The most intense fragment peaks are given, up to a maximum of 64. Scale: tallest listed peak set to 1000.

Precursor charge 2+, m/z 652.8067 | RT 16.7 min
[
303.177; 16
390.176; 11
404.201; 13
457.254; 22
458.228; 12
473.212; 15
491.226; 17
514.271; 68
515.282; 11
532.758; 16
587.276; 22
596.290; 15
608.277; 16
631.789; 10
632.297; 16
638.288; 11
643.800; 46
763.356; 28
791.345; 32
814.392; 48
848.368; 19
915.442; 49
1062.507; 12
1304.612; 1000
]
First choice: GGQFTYHGPGQR, 99%
Elemental formula: C57H81N19O17
Calculated mass: 1303.6058 Da
Explained intensity: 93%
Bonds covered: 7 of 11
Protein match: Octanoyltransferase (lipB, Q9A6B8)
Position in protein: 77-88
Organism: Caulobacter vibrioides
Peak assignments: precursor (1304.612) | y5 (514.271) | y8 (915.442) | y7 (814.392) | precursor-H2O++ (643.800) | b7 (791.345) | a7 (763.356) | y4 (457.254) | y10-NH3++ (587.276) | b8 (848.368) | b5 (491.226) | y2 (303.177) | b9++ (473.212) | y9 (1062.507) | y8++ (458.228) | b4 (390.176)

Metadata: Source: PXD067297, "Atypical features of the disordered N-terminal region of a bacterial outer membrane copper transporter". Derived from Caulobacter vibrioides NA1000. The sample: strain: NA1000; medium: PYE. The peptides come from proteins digested with trypsin. These spectra were measured on timsTOF Pro.